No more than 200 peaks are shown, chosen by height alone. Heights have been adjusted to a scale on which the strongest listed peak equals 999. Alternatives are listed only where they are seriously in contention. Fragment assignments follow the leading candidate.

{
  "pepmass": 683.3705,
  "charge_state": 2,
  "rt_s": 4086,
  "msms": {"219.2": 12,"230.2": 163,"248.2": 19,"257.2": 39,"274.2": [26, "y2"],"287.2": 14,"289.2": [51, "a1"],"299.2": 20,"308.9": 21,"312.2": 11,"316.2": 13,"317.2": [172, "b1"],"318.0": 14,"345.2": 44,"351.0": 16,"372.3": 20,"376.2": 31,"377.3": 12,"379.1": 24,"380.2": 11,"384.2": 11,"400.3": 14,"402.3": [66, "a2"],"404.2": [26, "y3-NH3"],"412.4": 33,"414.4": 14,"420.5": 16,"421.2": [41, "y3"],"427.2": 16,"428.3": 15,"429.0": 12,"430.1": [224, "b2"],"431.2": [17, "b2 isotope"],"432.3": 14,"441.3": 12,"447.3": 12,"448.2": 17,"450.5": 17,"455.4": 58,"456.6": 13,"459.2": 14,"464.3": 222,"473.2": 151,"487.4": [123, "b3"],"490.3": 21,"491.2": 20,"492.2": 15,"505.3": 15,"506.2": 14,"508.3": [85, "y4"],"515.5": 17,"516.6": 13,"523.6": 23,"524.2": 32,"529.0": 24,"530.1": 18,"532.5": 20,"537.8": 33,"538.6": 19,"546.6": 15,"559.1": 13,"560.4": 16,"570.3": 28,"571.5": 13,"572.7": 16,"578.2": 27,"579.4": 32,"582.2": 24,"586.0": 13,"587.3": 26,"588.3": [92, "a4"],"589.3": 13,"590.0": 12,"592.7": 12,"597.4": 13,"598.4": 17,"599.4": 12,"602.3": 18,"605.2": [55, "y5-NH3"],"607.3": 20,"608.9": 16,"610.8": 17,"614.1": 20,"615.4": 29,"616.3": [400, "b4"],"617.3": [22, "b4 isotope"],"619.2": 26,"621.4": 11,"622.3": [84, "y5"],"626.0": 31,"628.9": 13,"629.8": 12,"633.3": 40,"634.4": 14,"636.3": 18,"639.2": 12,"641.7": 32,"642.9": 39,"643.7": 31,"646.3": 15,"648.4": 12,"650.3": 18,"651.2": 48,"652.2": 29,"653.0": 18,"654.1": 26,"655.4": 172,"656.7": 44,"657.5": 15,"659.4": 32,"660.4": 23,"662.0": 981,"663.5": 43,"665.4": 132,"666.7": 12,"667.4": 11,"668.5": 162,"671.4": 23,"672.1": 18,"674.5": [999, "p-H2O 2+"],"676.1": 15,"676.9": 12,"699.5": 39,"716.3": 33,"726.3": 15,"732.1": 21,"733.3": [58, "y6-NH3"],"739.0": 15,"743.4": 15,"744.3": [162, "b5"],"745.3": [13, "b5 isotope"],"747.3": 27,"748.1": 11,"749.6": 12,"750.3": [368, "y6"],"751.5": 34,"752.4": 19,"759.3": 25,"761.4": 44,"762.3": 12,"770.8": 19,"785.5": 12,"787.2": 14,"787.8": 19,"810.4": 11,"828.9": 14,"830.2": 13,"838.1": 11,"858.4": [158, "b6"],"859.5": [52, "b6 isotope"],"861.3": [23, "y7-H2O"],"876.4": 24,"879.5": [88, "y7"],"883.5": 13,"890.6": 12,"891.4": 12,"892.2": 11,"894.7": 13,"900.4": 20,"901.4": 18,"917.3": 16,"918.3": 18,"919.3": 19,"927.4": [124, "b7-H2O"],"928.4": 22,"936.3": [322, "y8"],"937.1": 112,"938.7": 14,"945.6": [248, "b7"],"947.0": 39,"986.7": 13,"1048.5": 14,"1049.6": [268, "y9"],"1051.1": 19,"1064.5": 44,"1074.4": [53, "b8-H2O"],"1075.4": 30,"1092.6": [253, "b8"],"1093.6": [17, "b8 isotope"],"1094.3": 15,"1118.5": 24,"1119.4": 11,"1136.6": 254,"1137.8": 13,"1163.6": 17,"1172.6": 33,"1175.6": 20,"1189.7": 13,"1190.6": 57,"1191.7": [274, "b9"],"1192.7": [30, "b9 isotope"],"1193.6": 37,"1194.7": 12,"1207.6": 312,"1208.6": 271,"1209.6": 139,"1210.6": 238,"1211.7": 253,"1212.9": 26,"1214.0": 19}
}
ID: [TMT6plex]-SLGEQNSFVR
Confidence: high, 99%
Other contenders: none close
Chemical formula: C56[13C]4H97N16[15N]O19
Calculated monoisotopic mass: 1364.7251 Da
Precursor error: +1.0 ppm
Cleavages seen: 9 of 9
Protein match: Sec1-like protein (PAPYR_4710, A0ABQ8UJK4)
Residues: 630-639
Specificity: one end was not made by the enzyme
Order not fixed by the main ion series: none

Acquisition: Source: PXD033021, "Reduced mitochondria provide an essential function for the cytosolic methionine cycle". The analysed material came from Paratrimastix pyriformis. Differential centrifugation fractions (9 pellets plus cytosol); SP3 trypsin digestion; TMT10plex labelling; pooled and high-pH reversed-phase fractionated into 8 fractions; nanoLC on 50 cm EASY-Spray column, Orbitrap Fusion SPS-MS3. Sample conditions: material: cells; tmt channels: differential centrifugation subcellular fractions (LOPIT). Digestion protease: trypsin. Acquisition details: instrument Orbitrap Fusion, fragmentation CID. MS2 resolution: low (0.5 m/z tolerance).